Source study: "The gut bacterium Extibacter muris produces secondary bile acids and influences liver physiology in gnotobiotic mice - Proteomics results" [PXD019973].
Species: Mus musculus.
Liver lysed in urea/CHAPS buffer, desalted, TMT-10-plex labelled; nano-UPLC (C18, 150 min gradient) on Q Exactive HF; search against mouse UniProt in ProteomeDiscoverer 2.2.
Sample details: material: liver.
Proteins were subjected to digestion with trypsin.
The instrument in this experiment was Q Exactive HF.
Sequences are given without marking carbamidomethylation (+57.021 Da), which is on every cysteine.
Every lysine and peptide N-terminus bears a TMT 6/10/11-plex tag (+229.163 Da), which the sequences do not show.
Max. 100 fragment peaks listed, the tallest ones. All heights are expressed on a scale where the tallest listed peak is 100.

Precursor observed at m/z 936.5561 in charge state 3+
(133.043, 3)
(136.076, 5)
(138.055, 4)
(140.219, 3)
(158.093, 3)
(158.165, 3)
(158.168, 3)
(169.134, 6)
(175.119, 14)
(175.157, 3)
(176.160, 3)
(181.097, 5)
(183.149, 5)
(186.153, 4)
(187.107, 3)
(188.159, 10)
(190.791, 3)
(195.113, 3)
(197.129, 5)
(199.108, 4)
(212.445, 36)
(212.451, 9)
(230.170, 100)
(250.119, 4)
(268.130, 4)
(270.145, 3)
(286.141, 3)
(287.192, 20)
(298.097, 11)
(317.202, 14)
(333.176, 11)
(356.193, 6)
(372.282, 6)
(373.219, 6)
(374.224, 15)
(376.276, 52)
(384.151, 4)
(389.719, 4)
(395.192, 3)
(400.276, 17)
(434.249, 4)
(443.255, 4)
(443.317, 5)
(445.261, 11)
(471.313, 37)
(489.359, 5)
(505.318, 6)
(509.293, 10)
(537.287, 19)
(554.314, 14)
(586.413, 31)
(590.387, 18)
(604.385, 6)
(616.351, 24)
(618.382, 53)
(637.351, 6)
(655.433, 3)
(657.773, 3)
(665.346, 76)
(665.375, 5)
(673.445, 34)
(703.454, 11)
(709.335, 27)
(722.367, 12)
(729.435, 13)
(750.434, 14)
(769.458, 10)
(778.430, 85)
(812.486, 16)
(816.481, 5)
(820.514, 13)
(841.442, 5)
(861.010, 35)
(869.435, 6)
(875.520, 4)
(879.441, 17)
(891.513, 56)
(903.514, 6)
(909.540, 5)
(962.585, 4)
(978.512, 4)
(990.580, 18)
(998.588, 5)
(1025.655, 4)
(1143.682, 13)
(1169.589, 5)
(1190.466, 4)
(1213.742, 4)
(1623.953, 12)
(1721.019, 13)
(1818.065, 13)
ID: GSYQLLVPPPEALSKPLSVPTR
Confidence in the match: 0.99
Calculated monoisotopic mass: 2806.6362 Da; Mass error: +3.6 ppm; Matched intensity: 46%; Bonds covered: 13 of 21; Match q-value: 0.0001; Species: Mus musculus; Measured neutral mass: 2806.646 Da; Order not shown by the fragments: P10-L13, S14-K15, P16-V19, P20-T21
What each peak is: 230.170 -> intact tag, 778.430 -> b5, 665.346 -> b4, 891.513 -> b6, 861.010 -> y14++, 287.192 -> b1, 537.287 -> b3, 990.580 -> b7, 812.486 -> y13++, 374.224 -> b2, 175.119 -> y1, 750.434 -> a5, 1721.019 -> y14, 1818.065 -> y15, 1623.953 -> y13, 509.293 -> a3, 769.458 -> y7, 637.351 -> a4, 373.219 -> y3, 356.193 -> y3-NH3, 136.076 -> Y immonium, 909.540 -> y15++, 962.585 -> a7, 1213.742 -> y9, 655.433 -> int(LSKP), 158.093 -> y1-NH3, 395.192 -> int(PPEA)